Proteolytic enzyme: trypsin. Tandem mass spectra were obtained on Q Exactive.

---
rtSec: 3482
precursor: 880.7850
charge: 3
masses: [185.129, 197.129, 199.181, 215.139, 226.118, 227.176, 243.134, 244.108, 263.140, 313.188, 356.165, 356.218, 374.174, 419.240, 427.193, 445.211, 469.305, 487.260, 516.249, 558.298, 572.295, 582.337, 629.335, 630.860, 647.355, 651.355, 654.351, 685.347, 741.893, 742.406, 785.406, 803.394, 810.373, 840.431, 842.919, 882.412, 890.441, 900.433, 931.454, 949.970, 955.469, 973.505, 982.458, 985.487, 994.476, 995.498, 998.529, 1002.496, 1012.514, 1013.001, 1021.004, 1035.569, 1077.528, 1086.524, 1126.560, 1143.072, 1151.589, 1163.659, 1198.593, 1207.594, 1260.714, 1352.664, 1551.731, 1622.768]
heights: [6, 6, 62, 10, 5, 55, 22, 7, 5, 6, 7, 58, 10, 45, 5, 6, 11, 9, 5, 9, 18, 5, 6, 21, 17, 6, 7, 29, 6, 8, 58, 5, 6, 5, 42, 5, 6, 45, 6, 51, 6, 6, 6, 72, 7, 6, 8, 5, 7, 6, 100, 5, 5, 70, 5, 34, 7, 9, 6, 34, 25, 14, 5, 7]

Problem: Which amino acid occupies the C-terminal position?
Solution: Phenylalanine, i.e. F.

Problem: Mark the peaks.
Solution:
263.140 → y2 +PF
419.240 → y3 +R
647.355 → y5 +ID
572.295 → y9 2+
685.347 → y11 2+ +PE
741.893 → y12 2+ +I
785.406 → y13 2+ +S
842.919 → y14 2+ +D
900.433 → y15 2+ +D
949.970 → y16 2+ +V
985.487 → y17 2+ +A
1021.004 → y18 2+ +A
1086.524 → y19 2+ +M
1143.072 → y20 2+ +L
1207.594 → y21 2+ +E
227.176 → b2 +LL
356.218 → b3 +E
469.305 → b4 +L
629.335 → y5-H2O
1126.560 → y9-NH3
1352.664 → y11-NH3
1077.528 → y19-H2O 2+
1198.593 → y21-H2O 2+
582.337 → b5-H2O
199.181 → a2
215.139 → internal-LE-CO
226.118 → internal-PQ
243.134 → internal-LE
356.165 → internal-ELM-H2O
374.174 → internal-ELM
445.211 → internal-ELMA
487.260 → internal-LELM

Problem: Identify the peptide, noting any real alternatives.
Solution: LLELMAAVDDSIPEPQRDIDRPF
Estimated probability: 99%

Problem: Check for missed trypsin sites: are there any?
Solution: After R17; 1 in total.

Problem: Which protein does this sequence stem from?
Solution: Elongation factor Tu (tuf, Q0RRS3), residues 191 to 213.